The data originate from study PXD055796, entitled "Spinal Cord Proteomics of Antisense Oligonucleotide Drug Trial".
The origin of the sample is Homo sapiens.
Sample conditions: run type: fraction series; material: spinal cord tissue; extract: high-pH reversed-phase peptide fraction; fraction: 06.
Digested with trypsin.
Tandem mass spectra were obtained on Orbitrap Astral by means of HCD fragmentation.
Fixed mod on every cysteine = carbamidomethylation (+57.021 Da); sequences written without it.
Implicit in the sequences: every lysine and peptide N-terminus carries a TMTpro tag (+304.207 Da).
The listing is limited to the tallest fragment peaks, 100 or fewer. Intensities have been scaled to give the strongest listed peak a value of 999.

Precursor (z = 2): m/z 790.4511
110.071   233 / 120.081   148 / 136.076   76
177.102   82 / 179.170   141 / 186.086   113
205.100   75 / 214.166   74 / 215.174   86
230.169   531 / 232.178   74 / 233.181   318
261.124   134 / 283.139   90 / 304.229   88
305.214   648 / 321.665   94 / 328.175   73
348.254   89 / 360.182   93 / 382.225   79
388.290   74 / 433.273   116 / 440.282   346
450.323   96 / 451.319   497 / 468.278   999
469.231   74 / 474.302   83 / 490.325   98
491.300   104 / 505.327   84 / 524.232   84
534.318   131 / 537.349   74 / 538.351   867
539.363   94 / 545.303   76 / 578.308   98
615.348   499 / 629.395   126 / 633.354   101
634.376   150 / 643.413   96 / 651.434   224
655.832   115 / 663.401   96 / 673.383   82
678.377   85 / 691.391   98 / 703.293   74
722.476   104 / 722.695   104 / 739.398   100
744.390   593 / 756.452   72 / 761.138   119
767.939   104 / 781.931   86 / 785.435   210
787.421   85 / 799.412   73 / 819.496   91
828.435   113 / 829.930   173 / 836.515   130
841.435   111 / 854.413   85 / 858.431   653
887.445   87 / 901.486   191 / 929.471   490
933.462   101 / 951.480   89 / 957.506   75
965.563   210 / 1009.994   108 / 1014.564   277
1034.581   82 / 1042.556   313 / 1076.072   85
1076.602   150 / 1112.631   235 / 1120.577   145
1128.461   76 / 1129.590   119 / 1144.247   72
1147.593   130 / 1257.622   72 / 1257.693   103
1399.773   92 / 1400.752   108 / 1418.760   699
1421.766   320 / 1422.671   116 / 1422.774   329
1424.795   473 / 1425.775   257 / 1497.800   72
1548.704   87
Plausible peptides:
1. YFENALSK (99%)
Precursor mass error: -1.7 ppm
Bond coverage: 7 of 7
From protein: Calcium/calmodulin-dependent protein kinase type II subunit delta (CAMK2D, Q13557)
Organism: Homo sapiens
Measured neutral mass: 1578.888 Da
Specificity: one end was not made by the enzyme
Order taken from the database: none
What each peak is: [(120.081, "immonium F"), (136.076, "immonium Y"), (305.214, "intact tag"), (440.282, "a1"), (451.319, "y1"), (468.278, "b1"), (538.351, "y2"), (615.348, "b2"), (651.434, "y3"), (722.476, "y4"), (744.390, "b3"), (781.931, "parent-NH3++"), (819.496, "y5-NH3"), (836.515, "y5"), (858.431, "b4"), (929.471, "b5"), (965.563, "y6"), (1014.564, "a6"), (1042.556, "b6"), (1112.631, "y7"), (1129.590, "b7")]